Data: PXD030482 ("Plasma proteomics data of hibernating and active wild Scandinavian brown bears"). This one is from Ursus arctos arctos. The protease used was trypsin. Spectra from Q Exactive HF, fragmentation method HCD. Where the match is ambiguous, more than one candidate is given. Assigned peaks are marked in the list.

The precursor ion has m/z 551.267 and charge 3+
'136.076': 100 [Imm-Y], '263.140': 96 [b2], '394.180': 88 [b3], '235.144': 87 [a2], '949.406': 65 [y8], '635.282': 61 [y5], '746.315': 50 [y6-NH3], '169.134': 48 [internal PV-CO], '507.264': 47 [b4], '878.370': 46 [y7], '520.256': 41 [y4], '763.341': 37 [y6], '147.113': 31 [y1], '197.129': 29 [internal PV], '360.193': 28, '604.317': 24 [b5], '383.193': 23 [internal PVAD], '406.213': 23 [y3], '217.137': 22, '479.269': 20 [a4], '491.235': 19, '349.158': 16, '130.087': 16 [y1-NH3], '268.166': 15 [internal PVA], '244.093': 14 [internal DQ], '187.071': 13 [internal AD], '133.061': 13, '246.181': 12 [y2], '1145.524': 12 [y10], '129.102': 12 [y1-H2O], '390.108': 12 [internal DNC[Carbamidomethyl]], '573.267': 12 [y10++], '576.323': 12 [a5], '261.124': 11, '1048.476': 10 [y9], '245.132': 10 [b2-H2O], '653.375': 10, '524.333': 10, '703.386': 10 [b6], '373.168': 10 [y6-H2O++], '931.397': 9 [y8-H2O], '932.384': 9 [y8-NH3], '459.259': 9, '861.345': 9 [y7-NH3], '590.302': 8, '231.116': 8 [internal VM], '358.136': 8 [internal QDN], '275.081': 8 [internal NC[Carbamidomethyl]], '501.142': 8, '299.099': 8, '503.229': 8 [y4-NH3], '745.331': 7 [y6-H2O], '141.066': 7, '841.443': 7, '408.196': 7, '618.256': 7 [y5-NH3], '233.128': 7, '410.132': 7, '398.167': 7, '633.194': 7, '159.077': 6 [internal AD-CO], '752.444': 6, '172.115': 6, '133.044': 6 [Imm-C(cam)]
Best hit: YVMLPVADQDNC[Carbamidomethyl]VK
Assignment confidence: 99%
Elemental formula: C71H114N18O23S2; Matched intensity: 84%; Bond coverage: 12 of 13; Order not fixed by the main ion series: Y1-V2